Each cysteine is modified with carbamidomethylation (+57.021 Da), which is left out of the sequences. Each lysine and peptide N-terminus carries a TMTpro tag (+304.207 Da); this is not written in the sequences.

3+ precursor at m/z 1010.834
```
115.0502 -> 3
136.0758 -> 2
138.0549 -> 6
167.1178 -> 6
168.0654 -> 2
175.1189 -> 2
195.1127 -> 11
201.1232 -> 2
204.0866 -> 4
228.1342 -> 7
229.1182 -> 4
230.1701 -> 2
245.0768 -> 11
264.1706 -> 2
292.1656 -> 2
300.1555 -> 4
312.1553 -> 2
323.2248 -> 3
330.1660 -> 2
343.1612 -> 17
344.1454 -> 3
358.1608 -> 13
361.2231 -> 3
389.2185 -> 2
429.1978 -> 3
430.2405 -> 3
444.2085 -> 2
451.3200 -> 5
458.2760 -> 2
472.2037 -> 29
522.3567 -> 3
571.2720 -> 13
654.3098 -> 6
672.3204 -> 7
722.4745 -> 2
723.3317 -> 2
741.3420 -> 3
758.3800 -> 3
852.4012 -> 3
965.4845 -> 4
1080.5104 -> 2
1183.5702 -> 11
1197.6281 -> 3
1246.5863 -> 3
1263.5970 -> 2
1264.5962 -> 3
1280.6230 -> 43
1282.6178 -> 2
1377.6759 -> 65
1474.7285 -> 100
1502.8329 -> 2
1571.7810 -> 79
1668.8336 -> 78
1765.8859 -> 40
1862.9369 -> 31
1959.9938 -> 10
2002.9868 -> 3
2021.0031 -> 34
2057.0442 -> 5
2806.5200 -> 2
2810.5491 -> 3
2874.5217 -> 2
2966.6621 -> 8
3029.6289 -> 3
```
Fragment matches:
136.0758  Imm-Y
451.3200  y1
522.3567  y2
722.4745  y4
852.4012  b7
965.4845  b8
1080.5104  b9
1197.6281  y8
1264.5962  b11-H2O
1282.6178  b11
1377.6759  b12-H2O
First choice: GGSSDSGIDTTLYTSSPSCMSLAK - 90%
Elemental formula: C114[13C]14H210N28[15N]4O47S2; Monoisotopic mass: 3029.4819 Da; Cleavages seen: 8 of 23; Protein: Signal-induced proliferation-associated 1 like 3 (Sipa1l3, F1LYG2); Protein's organism: Rattus norvegicus; Observed mass: 3029.480 Da; Order not fixed by the main ion series: G1-G7, L12-S16, P17-M20, S21-L22

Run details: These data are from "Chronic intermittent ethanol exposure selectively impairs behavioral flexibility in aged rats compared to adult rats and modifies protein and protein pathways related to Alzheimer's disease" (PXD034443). Source organism: Rattus norvegicus. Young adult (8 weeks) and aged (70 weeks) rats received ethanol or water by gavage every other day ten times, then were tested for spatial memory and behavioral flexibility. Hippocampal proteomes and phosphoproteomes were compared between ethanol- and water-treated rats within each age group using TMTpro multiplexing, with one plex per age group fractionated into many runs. Recorded for this sample: material: hippocampus; time: young adult (8 weeks old at start); tmt mix: ethanol gavage and water gavage rats; fraction: 1. Peptides were generated by digestion with trypsin. Analysis was carried out on Q Exactive HF.